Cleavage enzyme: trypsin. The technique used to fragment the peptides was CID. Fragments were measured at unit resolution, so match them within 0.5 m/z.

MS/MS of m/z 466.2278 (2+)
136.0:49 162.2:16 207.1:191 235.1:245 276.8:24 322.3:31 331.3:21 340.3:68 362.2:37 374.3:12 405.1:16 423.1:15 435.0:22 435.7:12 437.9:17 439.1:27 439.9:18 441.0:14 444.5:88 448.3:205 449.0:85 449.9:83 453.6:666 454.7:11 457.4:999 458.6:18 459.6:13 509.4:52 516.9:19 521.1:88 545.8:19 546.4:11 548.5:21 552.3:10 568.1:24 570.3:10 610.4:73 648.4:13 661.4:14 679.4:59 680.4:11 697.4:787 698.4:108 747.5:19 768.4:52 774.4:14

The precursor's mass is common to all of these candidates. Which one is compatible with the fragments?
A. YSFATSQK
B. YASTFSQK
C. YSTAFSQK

B, i.e. YASTFSQK.

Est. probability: 0.99
Explained peaks: a2 at 207.1 | b2 at 235.1 | b3 at 322.3 | y6-H2O 2+ at 340.3 | y3 at 362.2 | prec-H2O 2+ at 457.4 | y4 at 509.4 | y5 at 610.4 | y6-H2O at 679.4 | y6 at 697.4 | y6 isotope at 698.4